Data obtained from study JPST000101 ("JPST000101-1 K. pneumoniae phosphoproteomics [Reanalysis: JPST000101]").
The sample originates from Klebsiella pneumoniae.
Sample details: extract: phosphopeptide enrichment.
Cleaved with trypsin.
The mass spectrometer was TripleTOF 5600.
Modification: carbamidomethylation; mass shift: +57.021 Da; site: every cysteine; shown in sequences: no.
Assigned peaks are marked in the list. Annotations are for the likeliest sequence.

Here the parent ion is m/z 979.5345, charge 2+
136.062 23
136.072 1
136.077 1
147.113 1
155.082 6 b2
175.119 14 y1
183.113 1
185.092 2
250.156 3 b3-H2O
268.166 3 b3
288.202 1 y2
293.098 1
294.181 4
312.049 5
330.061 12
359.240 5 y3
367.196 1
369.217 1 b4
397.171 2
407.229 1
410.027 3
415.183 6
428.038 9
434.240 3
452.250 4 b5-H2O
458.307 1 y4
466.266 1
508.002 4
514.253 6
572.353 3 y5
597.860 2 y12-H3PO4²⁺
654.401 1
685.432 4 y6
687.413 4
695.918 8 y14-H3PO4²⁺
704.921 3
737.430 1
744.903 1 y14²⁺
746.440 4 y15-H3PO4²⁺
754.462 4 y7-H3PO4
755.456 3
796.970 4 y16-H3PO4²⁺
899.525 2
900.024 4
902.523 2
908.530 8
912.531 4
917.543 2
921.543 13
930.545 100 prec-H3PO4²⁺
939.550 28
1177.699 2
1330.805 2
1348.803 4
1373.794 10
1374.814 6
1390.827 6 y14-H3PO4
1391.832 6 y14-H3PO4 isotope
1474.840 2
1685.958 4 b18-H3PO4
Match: GPLTTPVGGGIRS[+79.9663]LNVALR
Estimated probability: 0.99
Calculated monoisotopic mass: 1957.0510 Da
Precursor error: +1.8 ppm
Bond coverage: 10 of 18
Precursor neutral mass: 1957.054 Da
Order not fixed by the main ion series: G1-P2, P6-S13